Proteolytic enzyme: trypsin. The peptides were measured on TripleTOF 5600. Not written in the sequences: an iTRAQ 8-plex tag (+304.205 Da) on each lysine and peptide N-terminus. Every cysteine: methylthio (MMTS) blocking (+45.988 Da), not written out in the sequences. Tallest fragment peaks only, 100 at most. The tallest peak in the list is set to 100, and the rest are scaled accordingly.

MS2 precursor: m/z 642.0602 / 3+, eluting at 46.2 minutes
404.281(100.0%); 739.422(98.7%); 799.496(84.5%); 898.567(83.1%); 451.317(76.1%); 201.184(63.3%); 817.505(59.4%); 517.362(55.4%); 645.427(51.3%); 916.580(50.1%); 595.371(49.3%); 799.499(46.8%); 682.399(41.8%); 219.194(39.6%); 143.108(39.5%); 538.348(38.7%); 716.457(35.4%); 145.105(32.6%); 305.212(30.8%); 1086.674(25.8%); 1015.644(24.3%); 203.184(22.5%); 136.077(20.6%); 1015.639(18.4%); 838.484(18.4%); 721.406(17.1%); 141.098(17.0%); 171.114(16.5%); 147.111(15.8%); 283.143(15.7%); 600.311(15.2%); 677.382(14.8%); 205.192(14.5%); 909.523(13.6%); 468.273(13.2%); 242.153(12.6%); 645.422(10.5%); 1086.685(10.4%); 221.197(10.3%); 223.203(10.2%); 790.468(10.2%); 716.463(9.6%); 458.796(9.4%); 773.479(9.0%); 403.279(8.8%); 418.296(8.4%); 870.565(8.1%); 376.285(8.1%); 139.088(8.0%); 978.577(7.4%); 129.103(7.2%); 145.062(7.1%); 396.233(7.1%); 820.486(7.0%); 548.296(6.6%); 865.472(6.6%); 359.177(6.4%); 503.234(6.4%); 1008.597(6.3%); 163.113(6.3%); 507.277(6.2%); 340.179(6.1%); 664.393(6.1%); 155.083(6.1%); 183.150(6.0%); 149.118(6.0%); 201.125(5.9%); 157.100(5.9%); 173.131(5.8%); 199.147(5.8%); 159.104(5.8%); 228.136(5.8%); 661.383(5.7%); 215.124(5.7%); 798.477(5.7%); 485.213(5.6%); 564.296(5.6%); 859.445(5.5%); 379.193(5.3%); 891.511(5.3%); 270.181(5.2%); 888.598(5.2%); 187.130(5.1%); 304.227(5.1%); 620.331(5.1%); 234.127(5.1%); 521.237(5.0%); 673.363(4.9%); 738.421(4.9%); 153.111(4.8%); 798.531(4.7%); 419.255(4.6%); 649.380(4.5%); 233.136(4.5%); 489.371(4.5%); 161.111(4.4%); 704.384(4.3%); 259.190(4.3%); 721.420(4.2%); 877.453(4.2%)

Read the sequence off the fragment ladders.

Precursor: m/z 642.0602; charge: 3+; neutral mass: 1923.159 Da.

Reading the y ions from the C-terminus, with water plus a proton (19.018) as the start:
y1 451.317: +432.299 = K(+304.21)
y2 538.348: +87.031 = S
y3 595.371: +57.023 = G
y4 682.399: +87.028 = S
y5 739.422: +57.023 = G
y6 838.484: +99.062 = V
y7 909.523: +71.039 = A
y8 1008.597: +99.074 = V
Between the last y ion and the whole peptide (MH+): 915.57 = an unread stretch

The b ions, taken from the N-terminus, build up from a proton (1.007):
b1 404.281: +403.274 = V with the terminal +304.21
b2 517.362: +113.081 = L/I
b3 645.422: +128.060 = Q
b4 716.463: +71.041 = A
b5 817.505: +101.042 = T
b6 916.580: +99.075 = V
b7 1015.644: +99.064 = V
b8 1086.685: +71.041 = A

We match the spectrum to VLQATVVAVGSGSK, calculated mass 1923.161 Da. The masses do not tell L from I, so that choice is not read from the ladders.

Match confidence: 99%
Interpreted peaks:
451.317 y1 +K
538.348 y2 +S
595.371 y3 +G
682.399 y4 +S
739.422 y5 +G
838.484 y6 +V
909.523 y7 +A
1008.597 y8 +V
404.281 b1 +V
517.362 b2 +L
645.422 b3 +Q
716.463 b4 +A
817.505 b5 +T
916.580 b6 +V
1015.644 b7 +V
1086.685 b8 +A
664.393 y4-18
721.420 y5-18
820.486 y6-18
891.511 y7-18
799.499 b5-18
898.567 b6-18
376.285 a1
489.371 a2
145.062 internal-GS
171.114 internal-VA
201.125 internal-TV
270.181 internal-VVA
305.212 whole tag